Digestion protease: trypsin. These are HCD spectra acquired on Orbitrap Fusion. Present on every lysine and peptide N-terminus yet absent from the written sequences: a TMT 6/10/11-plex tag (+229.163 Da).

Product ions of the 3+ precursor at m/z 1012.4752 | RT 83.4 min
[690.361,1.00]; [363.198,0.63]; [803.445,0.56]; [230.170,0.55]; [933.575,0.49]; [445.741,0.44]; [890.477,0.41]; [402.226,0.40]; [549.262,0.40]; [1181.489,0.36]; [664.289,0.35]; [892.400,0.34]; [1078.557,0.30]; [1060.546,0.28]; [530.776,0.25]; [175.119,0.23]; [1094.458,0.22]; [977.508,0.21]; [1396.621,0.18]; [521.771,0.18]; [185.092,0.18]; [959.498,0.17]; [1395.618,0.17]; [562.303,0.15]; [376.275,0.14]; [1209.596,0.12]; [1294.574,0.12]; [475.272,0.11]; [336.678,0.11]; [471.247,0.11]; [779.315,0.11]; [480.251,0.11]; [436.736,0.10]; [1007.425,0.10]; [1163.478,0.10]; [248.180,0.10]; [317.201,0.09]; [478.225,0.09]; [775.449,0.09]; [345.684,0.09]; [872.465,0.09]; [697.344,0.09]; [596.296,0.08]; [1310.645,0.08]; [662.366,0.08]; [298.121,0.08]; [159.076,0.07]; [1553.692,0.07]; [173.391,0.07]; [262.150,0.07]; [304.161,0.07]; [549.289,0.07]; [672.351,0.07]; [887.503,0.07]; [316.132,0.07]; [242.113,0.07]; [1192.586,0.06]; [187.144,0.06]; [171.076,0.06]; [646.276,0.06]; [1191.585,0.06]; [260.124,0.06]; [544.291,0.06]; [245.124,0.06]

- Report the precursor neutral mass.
  Evaluating 3 × (m/z − 1.00728) gives 3034.404 Da.

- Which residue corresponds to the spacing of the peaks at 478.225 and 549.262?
  Subtraction gives 71.037, which matches the residue mass of alanine (A) (71.037).

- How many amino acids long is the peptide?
  Peptide length = 28 residues.

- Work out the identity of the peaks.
  175.119 [y_1] | 262.150 [y_2] | 363.198 [y_3] | 478.225 [y_4] | 549.262 [y_5] | 664.289 [y_6] | 779.315 [y_7] | 892.400 [y_8] | 1007.425 [y_9] | 1094.458 [y_10] | 1181.489 [y_11] | 1294.574 [y_12] | 1395.618 [y_13] | 1553.692 [y_15] | 317.201 [b_1] | 475.272 [b_3] | 562.303 [b_4] | 690.361 [b_5] | 803.445 [b_6] | 890.477 [b_7] | 977.508 [b_8] | 1078.557 [b_9] | 1209.596 [b_10] | 1310.645 [b_11] | 245.124 [y_2-NH3] | 646.276 [y_6-H2O] | 1163.478 [y_11-H2O] | 544.291 [b_4-H2O] | 672.351 [b_5-H2O] | 872.465 [b_7-H2O] | 959.498 [b_8-H2O] | 1060.546 [b_9-H2O] | 1191.585 [b_10-H2O] | 662.366 [a_5] | 775.449 [a_6] | 159.076 [internal-TG] | 242.113 [internal-TAS-H2O] | 260.124 [internal-TAS] | 230.170 [intact tag] | 1192.586 [b_10-H2O iso1] | 1396.621 [y_13 iso1]

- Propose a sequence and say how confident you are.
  {"STGSQLSSTMTTASATLSSDLDDADTSR": "high"}

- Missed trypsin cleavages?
  No missed sites.

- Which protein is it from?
  Mitochondrial coenzyme A transporter SLC25A42 (DPCoAC, Q9VDL7), residues 16 to 43.

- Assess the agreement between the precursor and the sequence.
  m/z (calc) = 1012.4769; error = -1.6 ppm.